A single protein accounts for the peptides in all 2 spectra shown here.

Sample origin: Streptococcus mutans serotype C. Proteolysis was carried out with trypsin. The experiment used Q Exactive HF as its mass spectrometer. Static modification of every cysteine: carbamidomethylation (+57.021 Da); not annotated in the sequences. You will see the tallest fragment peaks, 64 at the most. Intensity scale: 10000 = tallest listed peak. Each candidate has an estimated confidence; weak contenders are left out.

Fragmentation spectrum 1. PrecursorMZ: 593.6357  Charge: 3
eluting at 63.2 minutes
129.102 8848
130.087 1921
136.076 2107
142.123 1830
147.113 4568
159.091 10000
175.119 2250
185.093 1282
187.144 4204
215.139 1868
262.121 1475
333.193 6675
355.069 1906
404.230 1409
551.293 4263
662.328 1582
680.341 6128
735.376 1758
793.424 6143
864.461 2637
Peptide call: QPTKTEETALEFAWK (99%)
Identified fragments:
159.091 → immonium W
129.102 → y1-H2O
333.193 → y2
793.424 → y6
680.341 → y5
147.113 → y1
551.293 → y4
864.461 → y7
130.087 → y1-NH3
662.328 → y5-H2O
404.230 → y3

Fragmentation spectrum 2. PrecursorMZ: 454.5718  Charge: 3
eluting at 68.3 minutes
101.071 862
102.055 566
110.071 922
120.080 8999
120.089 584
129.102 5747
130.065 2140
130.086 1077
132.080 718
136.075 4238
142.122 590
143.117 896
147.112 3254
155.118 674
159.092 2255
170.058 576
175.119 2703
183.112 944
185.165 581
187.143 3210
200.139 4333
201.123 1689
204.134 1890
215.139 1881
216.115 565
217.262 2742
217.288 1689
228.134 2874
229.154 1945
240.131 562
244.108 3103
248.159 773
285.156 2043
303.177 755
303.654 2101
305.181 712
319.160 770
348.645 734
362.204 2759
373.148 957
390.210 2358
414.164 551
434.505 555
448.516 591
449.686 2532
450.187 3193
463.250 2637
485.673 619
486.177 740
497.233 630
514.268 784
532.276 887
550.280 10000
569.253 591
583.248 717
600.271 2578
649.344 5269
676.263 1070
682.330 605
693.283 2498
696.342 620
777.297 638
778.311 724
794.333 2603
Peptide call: NLGWEIVSTGGTK (99%)
Identified fragments:
550.280 → y6
129.102 → y1-H2O
649.344 → y7
200.139 → a2
147.112 → y1
228.134 → b2
362.204 → y4
463.250 → y5
600.271 → b5
159.092 → immonium W
285.156 → b3
130.086 → y1-NH3
373.148 → internal-GWE
532.276 → y6-H2O
248.159 → y2
583.248 → b5-NH3
305.181 → y3
696.342 → b6-NH3
102.055 → immonium E

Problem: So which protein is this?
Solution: Bifunctional purine biosynthesis protein PurH (purH, Q8DWK8).

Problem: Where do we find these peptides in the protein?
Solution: NLGWEIVSTGGTK (24-36), QPTKTEETALEFAWK (397-411).

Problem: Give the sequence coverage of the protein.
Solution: They cover 28 of 515 residues (5%).